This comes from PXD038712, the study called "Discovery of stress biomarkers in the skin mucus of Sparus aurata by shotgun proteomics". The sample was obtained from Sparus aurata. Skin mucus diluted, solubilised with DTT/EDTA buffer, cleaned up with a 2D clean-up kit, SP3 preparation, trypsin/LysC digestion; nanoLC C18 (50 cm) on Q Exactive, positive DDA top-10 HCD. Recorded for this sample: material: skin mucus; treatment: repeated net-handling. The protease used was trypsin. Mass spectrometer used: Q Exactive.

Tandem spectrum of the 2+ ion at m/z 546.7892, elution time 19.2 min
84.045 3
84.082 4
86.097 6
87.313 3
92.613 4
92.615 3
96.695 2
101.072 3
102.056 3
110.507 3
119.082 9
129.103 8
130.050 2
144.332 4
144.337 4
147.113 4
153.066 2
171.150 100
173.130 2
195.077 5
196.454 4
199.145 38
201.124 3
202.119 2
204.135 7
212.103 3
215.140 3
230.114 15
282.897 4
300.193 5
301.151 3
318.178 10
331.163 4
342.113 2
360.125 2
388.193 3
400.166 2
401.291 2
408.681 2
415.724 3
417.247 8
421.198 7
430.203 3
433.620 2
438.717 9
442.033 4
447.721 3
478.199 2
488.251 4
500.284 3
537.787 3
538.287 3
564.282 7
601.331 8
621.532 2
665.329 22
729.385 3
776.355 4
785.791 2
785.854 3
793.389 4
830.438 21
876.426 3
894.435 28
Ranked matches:
#1 VVTQTM[Oxidation]VNGK 0.99
Mods: oxidation on M6
Error: -0.6 ppm
Order not shown by the fragments: none
Fragment ions:
ion	m/z
y1 +K	147.113
y2 +G	204.135
y3 +N	318.178
y4 +V	417.247
y5 +M[Oxidation]	564.282
y6 +T	665.329
y7 +Q	793.389
y8 +T	894.435
y8²⁺	447.721
b2 +VV	199.145
b3 +T	300.193
y1-H2O	129.103
y3-NH3	301.151
y5-CH4SO	500.284
y6-CH4SO	601.331
y7-NH3	776.355
y7-H2O²⁺	388.193
y8-CH4SO	830.438
y8-H2O	876.426
y8-CH4SO²⁺	415.724
y8-H2O²⁺	438.717
y9-H2O²⁺	488.251
a2	171.150
parent-H2O²⁺	537.787
internal VT-CO	173.130
internal VT	201.124
internal TQ-CO	202.119
internal TQ-H2O	212.103
internal TQ	230.114
internal TQT	331.163
internal TQTM[Oxidation]	478.199
Q-NH3 immonium	84.045
K-NH3 immonium	84.082
Q immonium	101.072
parent-H2O²⁺ iso1	538.287